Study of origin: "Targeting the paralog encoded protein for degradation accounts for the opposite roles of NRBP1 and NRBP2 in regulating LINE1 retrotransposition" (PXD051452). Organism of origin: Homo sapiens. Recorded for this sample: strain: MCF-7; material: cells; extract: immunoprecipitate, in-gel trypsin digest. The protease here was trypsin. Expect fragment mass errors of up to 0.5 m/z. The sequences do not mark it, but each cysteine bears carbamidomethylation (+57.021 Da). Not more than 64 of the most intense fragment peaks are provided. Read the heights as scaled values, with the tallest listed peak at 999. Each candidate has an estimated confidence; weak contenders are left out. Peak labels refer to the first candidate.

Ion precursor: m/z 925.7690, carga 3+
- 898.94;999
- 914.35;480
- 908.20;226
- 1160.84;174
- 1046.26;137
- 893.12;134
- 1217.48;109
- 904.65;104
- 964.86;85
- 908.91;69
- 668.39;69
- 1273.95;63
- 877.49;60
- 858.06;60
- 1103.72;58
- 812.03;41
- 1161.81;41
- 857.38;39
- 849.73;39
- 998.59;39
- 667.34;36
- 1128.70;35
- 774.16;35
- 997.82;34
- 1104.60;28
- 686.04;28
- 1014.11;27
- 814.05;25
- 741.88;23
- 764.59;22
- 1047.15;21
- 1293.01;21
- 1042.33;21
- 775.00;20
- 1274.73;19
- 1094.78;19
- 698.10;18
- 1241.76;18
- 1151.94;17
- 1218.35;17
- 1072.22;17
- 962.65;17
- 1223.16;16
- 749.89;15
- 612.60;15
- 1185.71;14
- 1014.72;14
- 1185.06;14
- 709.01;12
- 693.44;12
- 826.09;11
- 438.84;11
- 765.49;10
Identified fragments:
  898.94 y16-H2O^2
  914.35 b15^2
  908.20 y16^2
  1160.84 y20^2
  1046.26 y18^2
  1217.48 y21^2
  964.86 y17^2
  668.39 b6-NH3
  1103.72 y19^2
  857.38 y15^2
  667.34 b6-H2O
  774.16 y20^3
  686.04 y12^2
  814.05 y14^2
  1042.33 b18^2
Best match: QTIINDYITSQQM(ox)HHNAATAM(ox)AQR
Certainty: 99%
Alternatives: none in contention
Mods: oxidation on M13 and oxidation on M21; Matched intensity: 68%; Source protein: Nuclear receptor corepressor 2 (NCOR2, Q9Y618); Position in protein: 1683-1706; Protein's organism: Homo sapiens; Neutral mass: 2774.285 Da; Order taken from the database: Q1-I3, M13-H15, N16-A18, T19-R24